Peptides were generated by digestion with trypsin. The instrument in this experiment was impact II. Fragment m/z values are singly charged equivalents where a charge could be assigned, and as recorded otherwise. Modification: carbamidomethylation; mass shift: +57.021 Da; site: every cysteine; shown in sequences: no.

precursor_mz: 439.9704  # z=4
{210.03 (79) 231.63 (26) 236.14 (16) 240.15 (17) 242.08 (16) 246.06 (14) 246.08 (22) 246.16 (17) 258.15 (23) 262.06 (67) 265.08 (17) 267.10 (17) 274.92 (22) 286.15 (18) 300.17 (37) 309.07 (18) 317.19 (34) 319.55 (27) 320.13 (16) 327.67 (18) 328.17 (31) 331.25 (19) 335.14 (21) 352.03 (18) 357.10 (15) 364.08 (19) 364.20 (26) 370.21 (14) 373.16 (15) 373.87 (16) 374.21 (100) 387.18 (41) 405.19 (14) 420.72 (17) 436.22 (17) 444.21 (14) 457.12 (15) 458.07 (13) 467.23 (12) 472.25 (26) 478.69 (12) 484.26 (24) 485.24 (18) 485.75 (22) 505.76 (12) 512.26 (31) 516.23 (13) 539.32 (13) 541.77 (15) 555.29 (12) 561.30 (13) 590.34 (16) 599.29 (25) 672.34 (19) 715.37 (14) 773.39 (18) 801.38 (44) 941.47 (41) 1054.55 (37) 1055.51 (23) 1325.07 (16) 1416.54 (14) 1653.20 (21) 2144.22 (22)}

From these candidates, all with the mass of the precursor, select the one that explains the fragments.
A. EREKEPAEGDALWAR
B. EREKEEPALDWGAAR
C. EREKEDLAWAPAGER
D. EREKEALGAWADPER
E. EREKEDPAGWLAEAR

The answer is EREKEEPALDWGAAR, option B. The matched b and y ions number 5 for A, 9 for B, 4 for C, 4 for D and 4 for E.

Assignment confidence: firm, 99%
Interpreted peaks:
246.16  y2
286.15  b2
317.19  y3
327.67  b5-H2O++
374.21  y4
485.24  b8++
516.23  int EKEE
541.77  b9++
599.29  b10++
672.34  b5
801.38  b6